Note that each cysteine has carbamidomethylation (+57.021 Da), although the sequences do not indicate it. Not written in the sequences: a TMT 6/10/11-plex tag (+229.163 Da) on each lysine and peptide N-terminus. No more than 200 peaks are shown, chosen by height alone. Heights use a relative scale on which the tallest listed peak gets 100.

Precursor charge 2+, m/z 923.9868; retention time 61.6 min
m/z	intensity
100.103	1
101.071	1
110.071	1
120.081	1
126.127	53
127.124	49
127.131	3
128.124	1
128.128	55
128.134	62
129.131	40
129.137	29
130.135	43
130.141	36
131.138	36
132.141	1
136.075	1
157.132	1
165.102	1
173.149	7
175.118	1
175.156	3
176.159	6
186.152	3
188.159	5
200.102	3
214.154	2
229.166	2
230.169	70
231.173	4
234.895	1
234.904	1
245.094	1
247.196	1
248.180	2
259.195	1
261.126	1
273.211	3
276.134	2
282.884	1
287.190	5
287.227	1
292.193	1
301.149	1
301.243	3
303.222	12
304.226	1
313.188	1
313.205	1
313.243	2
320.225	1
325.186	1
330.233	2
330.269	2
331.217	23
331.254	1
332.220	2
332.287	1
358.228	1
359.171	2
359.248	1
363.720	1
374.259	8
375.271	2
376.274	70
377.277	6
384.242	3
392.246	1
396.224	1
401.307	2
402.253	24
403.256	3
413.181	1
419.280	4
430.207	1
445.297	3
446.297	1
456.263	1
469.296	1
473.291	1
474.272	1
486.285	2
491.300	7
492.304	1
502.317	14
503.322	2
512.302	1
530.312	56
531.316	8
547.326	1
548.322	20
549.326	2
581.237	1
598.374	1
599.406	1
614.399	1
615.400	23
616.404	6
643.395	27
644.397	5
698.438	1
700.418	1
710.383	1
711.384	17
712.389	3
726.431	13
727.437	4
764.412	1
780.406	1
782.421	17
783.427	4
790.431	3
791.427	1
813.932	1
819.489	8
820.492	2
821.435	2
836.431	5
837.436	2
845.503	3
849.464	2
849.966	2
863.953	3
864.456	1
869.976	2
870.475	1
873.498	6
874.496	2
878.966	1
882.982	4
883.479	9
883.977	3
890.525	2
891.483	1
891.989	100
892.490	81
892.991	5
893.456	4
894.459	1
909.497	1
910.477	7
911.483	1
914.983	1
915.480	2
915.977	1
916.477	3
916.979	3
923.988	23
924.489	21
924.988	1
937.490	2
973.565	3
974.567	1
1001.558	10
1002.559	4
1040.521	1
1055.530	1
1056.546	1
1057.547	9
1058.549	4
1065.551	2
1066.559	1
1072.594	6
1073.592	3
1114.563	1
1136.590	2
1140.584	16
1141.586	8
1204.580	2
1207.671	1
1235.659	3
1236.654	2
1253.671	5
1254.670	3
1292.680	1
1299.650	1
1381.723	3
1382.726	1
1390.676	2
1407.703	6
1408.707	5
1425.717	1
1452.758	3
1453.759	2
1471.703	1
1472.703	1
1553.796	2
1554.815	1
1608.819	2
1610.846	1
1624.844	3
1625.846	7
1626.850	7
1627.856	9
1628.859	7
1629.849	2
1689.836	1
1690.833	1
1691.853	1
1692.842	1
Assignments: 101.071 -> Q immonium, 120.081 -> F immonium, 126.127 -> reporter, 127.124 -> reporter, 127.131 -> reporter, 128.124 -> reporter, 128.128 -> reporter, 128.134 -> reporter, 129.131 -> reporter, 129.137 -> reporter, 130.135 -> reporter, 130.141 -> reporter, 131.138 -> reporter, 132.141 -> reporter isotope, 136.075 -> Y immonium, 200.102 -> AQ internal, 230.169 -> intact tag, 231.173 -> intact tag isotope, 261.126 -> IM(ox) internal, 276.134 -> FQ internal, 303.222 -> a(1), 304.226 -> a(1) isotope, 313.188 -> AQI internal, 331.217 -> b(1), 332.220 -> b(1) isotope, 359.248 -> y(1)-NH3, 374.259 -> a(2), 376.274 -> y(1), 377.277 -> y(1) isotope, 384.242 -> b(2)-H2O, 402.253 -> b(2), 403.256 -> b(2) isotope, 473.291 -> y(2)-H2O, 474.272 -> y(2)-NH3, 491.300 -> y(2), 492.304 -> y(2) isotope, 502.317 -> a(3), 503.322 -> a(3) isotope, 512.302 -> b(3)-H2O, 530.312 -> b(3), 531.316 -> b(3) isotope, 548.322 -> y(3), 549.326 -> y(3) isotope, 615.400 -> a(4), 616.404 -> a(4) isotope, 643.395 -> b(4), 644.397 -> b(4) isotope, 711.384 -> y(4), 712.389 -> y(4) isotope, 726.431 -> b(5)-CH4SO, 727.437 -> b(5)-CH4SO isotope, 764.412 -> y(5)-H2O, 782.421 -> y(5), 783.427 -> y(5) isotope, 790.431 -> b(5), 873.498 -> b(6)-CH4SO, 874.496 -> b(6)-CH4SO isotope, 891.989 -> precursor-CH4SO 2+, 892.490 -> precursor-CH4SO 2+ isotope, 892.991 -> precursor-CH4SO 2+ 2nd isotope, 893.456 -> y(6)-NH3, 894.459 -> y(6)-NH3 isotope, 909.497 -> a(6), 910.477 -> y(6), 911.483 -> y(6) isotope, 914.983 -> precursor-H2O 2+, 915.480 -> precursor-NH3 2+, 915.977 -> precursor-NH3 2+ isotope, 923.988 -> precursor 2+, 924.489 -> precursor 2+ isotope, 924.988 -> precursor 2+ 2nd isotope, 937.490 -> b(6), 1001.558 -> b(7)-CH4SO, 1002.559 -> b(7)-CH4SO isotope, 1040.521 -> y(7)-NH3, 1057.547 -> y(7), 1058.549 -> y(7) isotope, 1065.551 -> b(7), 1066.559 -> b(7) isotope, 1072.594 -> b(8)-CH4SO, 1073.592 -> b(8)-CH4SO isotope, 1136.590 -> b(8), 1140.584 -> y(8)-CH4SO, 1141.586 -> y(8)-CH4SO isotope, 1204.580 -> y(8), 1235.659 -> b(9)-CH4SO, 1236.654 -> b(9)-CH4SO isotope, 1253.671 -> y(9)-CH4SO, 1254.670 -> y(9)-CH4SO isotope, 1292.680 -> b(10)-CH4SO, 1299.650 -> b(9), 1381.723 -> y(10)-CH4SO, 1382.726 -> y(10)-CH4SO isotope, 1407.703 -> b(11)-CH4SO, 1408.707 -> b(11)-CH4SO isotope, 1452.758 -> y(11)-CH4SO, 1453.759 -> y(11)-CH4SO isotope, 1471.703 -> b(11), 1472.703 -> b(11) isotope
Top candidate: TAQIM(ox)FQAYGDK 99%
PTMs: oxidation on M5; Precursor mass error: -6.0 ppm; Cleavages seen: 11 of 11; Protein's organism: Mus musculus; Neutral mass: 1845.959 Da; Order taken from the database: none

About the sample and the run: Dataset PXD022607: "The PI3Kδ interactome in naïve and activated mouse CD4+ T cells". Material from Mus musculus was analysed. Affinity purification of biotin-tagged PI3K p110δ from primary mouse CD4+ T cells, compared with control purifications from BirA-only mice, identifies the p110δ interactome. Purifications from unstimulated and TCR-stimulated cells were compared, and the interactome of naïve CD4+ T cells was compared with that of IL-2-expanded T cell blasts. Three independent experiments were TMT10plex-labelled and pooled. Experimental condition: material: CD4+ T cell blasts; extract: streptavidin affinity purification; mixed: p110δ-AviTag vs control pull-down, unstimulated vs TCR-stimulated. Enzyme used for proteolysis: trypsin. Precursors were fragmented using HCD; instrument: Q Exactive Plus.